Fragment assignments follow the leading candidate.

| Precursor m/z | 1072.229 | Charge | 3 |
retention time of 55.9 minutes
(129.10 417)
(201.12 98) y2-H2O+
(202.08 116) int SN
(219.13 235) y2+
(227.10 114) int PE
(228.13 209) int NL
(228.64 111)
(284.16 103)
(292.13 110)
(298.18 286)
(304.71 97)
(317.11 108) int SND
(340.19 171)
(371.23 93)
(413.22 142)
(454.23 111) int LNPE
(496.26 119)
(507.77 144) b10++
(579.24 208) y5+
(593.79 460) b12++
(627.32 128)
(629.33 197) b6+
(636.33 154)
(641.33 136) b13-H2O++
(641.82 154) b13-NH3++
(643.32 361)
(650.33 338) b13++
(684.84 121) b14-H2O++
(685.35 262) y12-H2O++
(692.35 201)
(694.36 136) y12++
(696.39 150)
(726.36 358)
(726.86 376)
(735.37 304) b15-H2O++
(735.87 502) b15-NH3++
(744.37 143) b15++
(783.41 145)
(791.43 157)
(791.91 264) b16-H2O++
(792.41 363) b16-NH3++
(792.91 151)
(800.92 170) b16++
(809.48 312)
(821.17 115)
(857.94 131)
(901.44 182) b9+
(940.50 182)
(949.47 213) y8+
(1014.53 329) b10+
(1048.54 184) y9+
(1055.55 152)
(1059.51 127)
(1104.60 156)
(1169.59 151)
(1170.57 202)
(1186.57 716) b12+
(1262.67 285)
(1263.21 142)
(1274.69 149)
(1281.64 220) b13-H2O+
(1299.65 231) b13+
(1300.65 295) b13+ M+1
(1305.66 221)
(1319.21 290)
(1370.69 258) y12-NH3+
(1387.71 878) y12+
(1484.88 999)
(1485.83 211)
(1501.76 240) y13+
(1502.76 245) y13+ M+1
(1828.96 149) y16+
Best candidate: KIASNDTGNLGDISTLLNPEIVKEIMDNSL 90%
Matched intensity: 54%
Bonds covered: 14 of 29
Protein: Acetate--CoA ligase (Celly_1908, F0RCN4)
Species: Cellulophaga lytica

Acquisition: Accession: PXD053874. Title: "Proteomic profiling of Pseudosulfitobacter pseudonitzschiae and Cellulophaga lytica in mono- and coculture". The study covers Cellulophaga lytica and Pseudosulfitobacter pseudonitzschiae. Experimental condition: material: cells from agar colonies; medium: RMAR agar (1.2% agar). Enzyme used for proteolysis: trypsin. Tandem mass spectra were obtained on Orbitrap Exploris 480 by means of HCD fragmentation.